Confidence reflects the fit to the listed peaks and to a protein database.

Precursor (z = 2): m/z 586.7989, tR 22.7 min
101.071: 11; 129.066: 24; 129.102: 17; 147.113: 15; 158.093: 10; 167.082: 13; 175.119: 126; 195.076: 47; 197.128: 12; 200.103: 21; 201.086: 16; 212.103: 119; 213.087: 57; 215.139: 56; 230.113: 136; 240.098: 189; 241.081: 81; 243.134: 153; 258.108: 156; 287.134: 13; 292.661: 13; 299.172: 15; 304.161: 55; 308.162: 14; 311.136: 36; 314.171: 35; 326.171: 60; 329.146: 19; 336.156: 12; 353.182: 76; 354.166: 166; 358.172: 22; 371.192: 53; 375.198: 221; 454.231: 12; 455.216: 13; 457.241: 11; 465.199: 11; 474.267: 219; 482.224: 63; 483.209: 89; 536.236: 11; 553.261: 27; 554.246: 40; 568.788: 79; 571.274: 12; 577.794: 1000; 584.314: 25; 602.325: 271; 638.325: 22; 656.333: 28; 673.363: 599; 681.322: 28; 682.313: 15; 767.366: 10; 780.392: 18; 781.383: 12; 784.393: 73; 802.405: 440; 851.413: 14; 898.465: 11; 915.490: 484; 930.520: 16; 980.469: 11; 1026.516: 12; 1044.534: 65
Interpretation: QELEAQVAER, 0.99
Calculated mass: 1171.5833 Da
Precursor mass error: -0.1 ppm
Intensity explained: 90%
Neutral mass: 1171.583 Da
Matched peaks: {"101.07": "a1", "158.09": "y1-NH3", "175.12": "y1", "200.10": "int(AQ)", "201.09": "int(EA)", "215.14": "int(EL-CO)", "230.11": "a2", "240.10": "b2-H2O", "241.08": "b2-NH3", "243.13": "int(EL)", "258.11": "b2", "287.13": "y2-NH3", "292.66": "y5-H2O²⁺", "299.17": "int(AQV)", "304.16": "y2", "311.14": "int(EAQ-H2O)", "314.17": "int(LEA)", "329.15": "int(EAQ)", "353.18": "b3-H2O", "354.17": "b3-NH3", "358.17": "y3-NH3", "371.19": "b3", "375.20": "y3", "457.24": "y4-NH3", "474.27": "y4", "482.22": "b4-H2O", "483.21": "b4-NH3", "553.26": "b5-H2O", "554.25": "b5-NH3", "571.27": "b5", "577.79": "precursor-H2O²⁺", "584.31": "y5-H2O", "602.33": "y5", "656.33": "y6-NH3", "673.36": "y6", "681.32": "b6-H2O", "780.39": "b7-H2O", "784.39": "y7-H2O", "802.41": "y7", "898.47": "y8-NH3", "915.49": "y8", "980.47": "b9-H2O", "1026.52": "y9-H2O", "1044.53": "y9"}

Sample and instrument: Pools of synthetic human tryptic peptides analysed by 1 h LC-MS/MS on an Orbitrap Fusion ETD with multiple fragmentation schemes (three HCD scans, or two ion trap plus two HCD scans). Experimental condition: run type: standard. MS/MS fragmentation: HCD. Source: synthetic peptides.